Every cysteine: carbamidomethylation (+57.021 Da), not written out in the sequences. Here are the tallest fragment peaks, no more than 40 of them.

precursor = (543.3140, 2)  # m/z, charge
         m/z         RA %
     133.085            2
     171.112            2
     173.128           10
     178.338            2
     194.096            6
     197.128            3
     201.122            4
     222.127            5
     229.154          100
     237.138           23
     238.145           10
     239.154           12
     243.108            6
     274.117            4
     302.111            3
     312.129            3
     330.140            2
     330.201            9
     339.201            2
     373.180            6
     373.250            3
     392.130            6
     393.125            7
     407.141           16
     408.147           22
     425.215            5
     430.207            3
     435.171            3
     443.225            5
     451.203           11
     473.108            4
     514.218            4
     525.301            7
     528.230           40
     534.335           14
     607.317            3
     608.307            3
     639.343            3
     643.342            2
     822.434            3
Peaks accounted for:
229.154: y2
330.201: y3
201.122: b2
443.225: b4
643.342: b6
425.215: b4-H2O
173.128: a2
312.129: internal NQS-H2O
330.140: internal NQS
Match: TVNQSLLTPL [secure, 99%]
Formula: C48H84N12O16
Calculated mass: 1084.6128 Da
Mass error: +0.6 ppm
Share of listed intensity explained: 37%
Cleavages seen: 5 of 9
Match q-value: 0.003
Peptide ends: one end was not made by the enzyme
Residues whose order the peaks leave open: T1-V2, N3-Q4, S5-L6, P9-L10

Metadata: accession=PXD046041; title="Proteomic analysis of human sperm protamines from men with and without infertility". The sample comes from Homo sapiens. The study assesses protamine isoforms and post-translational modifications in human sperm to find how they differ in infertile men with reduced sperm motility or low sperm count. Sperm from fertile normozoospermic men, infertile asthenozoospermic men and infertile oligoasthenoteratozoospermic men were analysed by top-down and bottom-up LC-MS. These bottom-up runs digest gel-isolated protamine bands with trypsin, chymotrypsin or elastase. Sample details: material: sperm; extract: acid-extracted protamines, gel bands of protamine 1 and 2. The protease here was chymotrypsin. Analysis was carried out on Orbitrap Fusion Lumos.